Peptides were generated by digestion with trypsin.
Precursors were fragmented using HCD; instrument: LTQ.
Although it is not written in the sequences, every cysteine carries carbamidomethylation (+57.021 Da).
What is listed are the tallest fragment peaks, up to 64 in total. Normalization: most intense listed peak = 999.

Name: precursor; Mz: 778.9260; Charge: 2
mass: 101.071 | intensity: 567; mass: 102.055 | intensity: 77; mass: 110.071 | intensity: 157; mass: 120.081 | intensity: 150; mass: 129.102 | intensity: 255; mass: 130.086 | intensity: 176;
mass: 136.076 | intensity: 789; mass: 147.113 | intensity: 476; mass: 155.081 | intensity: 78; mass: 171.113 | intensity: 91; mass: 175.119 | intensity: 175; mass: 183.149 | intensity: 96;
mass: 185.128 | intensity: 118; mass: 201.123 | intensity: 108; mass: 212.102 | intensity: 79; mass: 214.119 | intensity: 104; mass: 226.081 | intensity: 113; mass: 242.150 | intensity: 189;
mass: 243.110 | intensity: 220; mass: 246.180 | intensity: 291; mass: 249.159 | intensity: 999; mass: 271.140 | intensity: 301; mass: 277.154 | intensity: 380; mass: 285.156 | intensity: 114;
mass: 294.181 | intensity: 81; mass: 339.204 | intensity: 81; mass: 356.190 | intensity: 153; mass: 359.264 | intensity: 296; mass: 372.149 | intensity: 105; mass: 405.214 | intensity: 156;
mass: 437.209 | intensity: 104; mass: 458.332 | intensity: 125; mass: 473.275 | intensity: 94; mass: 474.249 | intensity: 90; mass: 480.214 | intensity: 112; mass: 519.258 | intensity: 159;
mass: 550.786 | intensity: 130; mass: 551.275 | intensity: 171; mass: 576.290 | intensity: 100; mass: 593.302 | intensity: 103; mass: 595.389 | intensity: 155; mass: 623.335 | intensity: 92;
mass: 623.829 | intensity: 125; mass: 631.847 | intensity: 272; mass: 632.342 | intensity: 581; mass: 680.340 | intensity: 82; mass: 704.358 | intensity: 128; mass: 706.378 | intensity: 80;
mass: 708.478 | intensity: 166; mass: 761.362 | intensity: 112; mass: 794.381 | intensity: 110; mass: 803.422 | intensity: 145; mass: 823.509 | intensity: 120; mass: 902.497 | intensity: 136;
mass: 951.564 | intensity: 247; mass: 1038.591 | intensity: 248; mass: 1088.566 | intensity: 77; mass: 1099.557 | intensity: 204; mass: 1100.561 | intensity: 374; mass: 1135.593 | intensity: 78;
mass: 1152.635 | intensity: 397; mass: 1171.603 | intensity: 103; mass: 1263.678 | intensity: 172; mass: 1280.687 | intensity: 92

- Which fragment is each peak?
  101.071 → Q immonium
110.071 → H immonium
129.102 → y(1)-H2O
130.086 → y(1)-NH3
136.076 → Y immonium
147.113 → y(1)
242.150 → int. LQ
243.110 → int. QN
246.180 → y(2)
249.159 → a(2)
277.154 → b(2)
356.190 → int. LQN
359.264 → y(3)
405.214 → b(3)
458.332 → y(4)
519.258 → b(4)
595.389 → y(5)
631.847 → y(12)-H2O^2+
632.342 → y(12)-NH3^2+
708.478 → y(6)
823.509 → y(7)
951.564 → y(9)
1038.591 → y(10)
1135.593 → y(11)-NH3
1152.635 → y(11)
1263.678 → y(12)-NH3
1280.687 → y(12)

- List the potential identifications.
  YLQNSGADIHVIVK
Probability: 99%

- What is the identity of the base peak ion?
  The peak at m/z 249.159 is a(2): the first 2 residues (YL), charge 1+, minus CO.

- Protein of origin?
  Plastidial pyruvate kinase 2 (PKP2, Q9FLW9), residues 312 to 325 (not unique: other genes encoding it, 1).

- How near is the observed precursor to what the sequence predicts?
  Using the theoretical m/z of 778.9252, one obtains an error of +1.0 ppm.

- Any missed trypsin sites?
  Zero missed sites.